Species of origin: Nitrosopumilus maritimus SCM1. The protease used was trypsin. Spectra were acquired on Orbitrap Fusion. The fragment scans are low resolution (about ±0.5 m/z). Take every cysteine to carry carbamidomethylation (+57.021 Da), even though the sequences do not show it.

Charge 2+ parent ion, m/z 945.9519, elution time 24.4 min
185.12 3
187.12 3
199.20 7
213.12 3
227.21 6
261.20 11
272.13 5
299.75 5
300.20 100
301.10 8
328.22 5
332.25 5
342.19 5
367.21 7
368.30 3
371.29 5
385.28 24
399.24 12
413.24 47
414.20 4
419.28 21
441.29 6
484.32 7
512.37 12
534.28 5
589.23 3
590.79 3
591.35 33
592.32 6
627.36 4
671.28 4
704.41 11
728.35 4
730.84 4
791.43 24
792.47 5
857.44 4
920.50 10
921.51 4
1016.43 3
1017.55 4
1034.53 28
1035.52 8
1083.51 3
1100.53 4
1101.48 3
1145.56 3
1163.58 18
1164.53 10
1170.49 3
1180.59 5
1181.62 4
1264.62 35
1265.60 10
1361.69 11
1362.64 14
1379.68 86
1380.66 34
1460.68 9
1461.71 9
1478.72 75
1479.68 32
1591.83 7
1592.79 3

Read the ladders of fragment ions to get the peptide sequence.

The precursor appears at m/z 945.9519 with charge 2+; its neutral mass is 1889.889 Da.

The y-ion series, read from the C-terminus, with a start of 19.018 (water plus a proton):
y2 261.20: +242.18 = a gap (could be E + L/I, or K/Q + N, in either order)
y3 332.25: +71.05 = A
y4 419.28: +87.03 = S
y5 534.28: +115.00 = D
y6 591.35: +57.07 = G
y7 704.41: +113.06 = L/I
y8 791.43: +87.02 = S
y9 920.50: +129.07 = E
y10 1034.53: +114.03 = N
y11 1163.58: +129.05 = E
y12 1264.62: +101.04 = T
y13 1379.68: +115.06 = D
y14 1478.72: +99.04 = V
y15 1591.83: +113.11 = L/I
Going from the last y ion to the whole peptide (MH+): 299.07 = a gap (could be L/I + W, in either order)

The b series is read from the N-terminus and starts from a proton (1.007):
b? 187.12: +186.11 = a gap (could be W, or A + D, or E + G, or S + V, in either order)
b? 300.20: +113.08 = L/I
b? 413.24: +113.04 = L/I
b? 512.37: +99.13 = V
b? 627.36: +114.99 = D
b? 728.35: +100.99 = T
b? 857.44: +129.09 = E
b? 1100.53: +243.09 = a gap (could be D + K/Q, or E + N, or G + W, or R + S, in either order)

That gives [gap 186.11]LLVDTENESLGDSA[gap 242.18]; these steps do not settle the rest. Leu and Ile weigh the same, so both are written L.

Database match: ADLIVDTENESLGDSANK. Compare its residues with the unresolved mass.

AD accounts for the 186.11 gap (calc. 186.064).
NK accounts for the 242.18 gap (calc. 242.138).
Calculated mass 1889.885 Da; observed 1889.889 Da.

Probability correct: 99%
Fragment ions: 261.20 is y2, 332.25 is y3, 419.28 is y4, 534.28 is y5, 591.35 is y6, 704.41 is y7, 791.43 is y8, 920.50 is y9, 1034.53 is y10, 1163.58 is y11, 1264.62 is y12, 1379.68 is y13, 1478.72 is y14, 1591.83 is y15, 187.12 is b2, 300.20 is b3, 413.24 is b4, 512.37 is b5, 627.36 is b6, 728.35 is b7, 857.44 is b8, 1100.53 is b10, 1016.43 is y10-H2O, 1017.55 is y10-NH3, 1145.56 is y11-H2O, 1361.69 is y13-H2O, 1362.64 is y13-NH3, 1460.68 is y14-H2O, 1461.71 is y14-NH3, 730.84 is y14-H2O++, 1083.51 is b10-NH3, 1170.49 is b11-NH3, 272.13 is a3, 385.28 is a4, 484.32 is a5, 414.20 is b4 isotope, 592.32 is y6 isotope, 792.47 is y8 isotope, 921.51 is y9 isotope, 1035.52 is y10 isotope, 1101.48 is b10 isotope, 1164.53 is y11 isotope, 1265.60 is y12 isotope, 1380.66 is y13 isotope, 1479.68 is y14 isotope, 1592.79 is y15 isotope